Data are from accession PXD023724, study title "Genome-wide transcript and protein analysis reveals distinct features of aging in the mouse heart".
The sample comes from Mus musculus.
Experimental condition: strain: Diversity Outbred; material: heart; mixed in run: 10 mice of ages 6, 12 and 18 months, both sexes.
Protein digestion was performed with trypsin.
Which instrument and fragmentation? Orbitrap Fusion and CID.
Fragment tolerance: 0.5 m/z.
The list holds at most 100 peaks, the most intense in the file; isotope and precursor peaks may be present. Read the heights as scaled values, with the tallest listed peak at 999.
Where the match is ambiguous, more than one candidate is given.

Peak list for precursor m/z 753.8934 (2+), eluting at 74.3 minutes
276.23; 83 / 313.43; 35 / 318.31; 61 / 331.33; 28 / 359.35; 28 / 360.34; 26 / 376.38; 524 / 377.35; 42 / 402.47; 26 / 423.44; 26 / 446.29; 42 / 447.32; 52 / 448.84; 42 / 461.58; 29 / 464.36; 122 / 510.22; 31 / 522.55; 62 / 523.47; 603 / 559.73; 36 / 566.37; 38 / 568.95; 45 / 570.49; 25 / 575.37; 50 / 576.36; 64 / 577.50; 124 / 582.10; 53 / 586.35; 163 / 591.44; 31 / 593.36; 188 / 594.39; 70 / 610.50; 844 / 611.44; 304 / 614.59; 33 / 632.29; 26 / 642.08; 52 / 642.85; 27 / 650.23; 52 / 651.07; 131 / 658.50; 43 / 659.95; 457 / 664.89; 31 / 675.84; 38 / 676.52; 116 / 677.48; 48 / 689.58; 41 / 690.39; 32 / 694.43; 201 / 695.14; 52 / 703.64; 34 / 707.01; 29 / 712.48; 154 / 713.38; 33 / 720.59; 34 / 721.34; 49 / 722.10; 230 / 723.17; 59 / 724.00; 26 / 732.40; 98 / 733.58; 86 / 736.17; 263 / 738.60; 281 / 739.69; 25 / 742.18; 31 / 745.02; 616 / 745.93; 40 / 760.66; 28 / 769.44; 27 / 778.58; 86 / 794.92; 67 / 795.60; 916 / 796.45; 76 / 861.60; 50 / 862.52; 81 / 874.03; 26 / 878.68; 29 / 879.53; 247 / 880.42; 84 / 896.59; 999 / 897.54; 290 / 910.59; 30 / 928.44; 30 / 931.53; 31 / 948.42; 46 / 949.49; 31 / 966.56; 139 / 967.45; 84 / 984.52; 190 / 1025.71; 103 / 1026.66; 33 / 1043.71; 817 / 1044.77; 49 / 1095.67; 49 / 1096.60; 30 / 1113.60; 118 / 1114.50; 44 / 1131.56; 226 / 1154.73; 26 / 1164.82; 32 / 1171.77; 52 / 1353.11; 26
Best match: TSFQFTGQSFK[TMT6plex]
Probability: 0.99
Mods: a TMT 6/10/11-plex tag on K11
Elemental formula: C67[13C]4H104N15[15N]O20
Bond coverage: 9 of 10
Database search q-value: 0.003
From protein: Titin (Ttn, A2ASS6)
Position in protein: 34591-34601
Stretches of unproven order: T1-S2
Interpreted peaks: y6+ at 896.59, y5+ at 795.60, y3+ at 610.50, y7+ at 1043.71, parent-H2O++ at 745.02, y2+ at 523.47, y1+ at 376.38, y9++ at 659.95, b8+ at 897.54, y4+ at 738.60, b8-H2O+ at 879.53, b10+ at 1131.56, b6-H2O+ at 694.43, b9+ at 984.52, b5-H2O+ at 593.36, y8++ at 586.35, b6+ at 712.48, b9-H2O+ at 966.56, y9-H2O++ at 651.07, y8-H2O++ at 577.50, b4+ at 464.36, b10-H2O+ at 1113.60, y7-H2O+ at 1025.71, y5-NH3+ at 778.58, b8-H2O+ isotope at 880.42, b9-H2O+ isotope at 967.45, y5+ isotope at 796.45, b3-H2O+ at 318.31, y8+ at 1171.77, b4-NH3+ at 447.32, y7+ isotope at 1044.77, b10-H2O+ isotope at 1114.50, y1+ isotope at 377.35, b4-H2O+ at 446.29, y4-H2O+ at 720.59, b6+ isotope at 713.38, y6-H2O+ at 878.68, y1-NH3+ at 359.35, b7+ at 769.44, y8-NH3+ at 1154.73, y4+ isotope at 739.69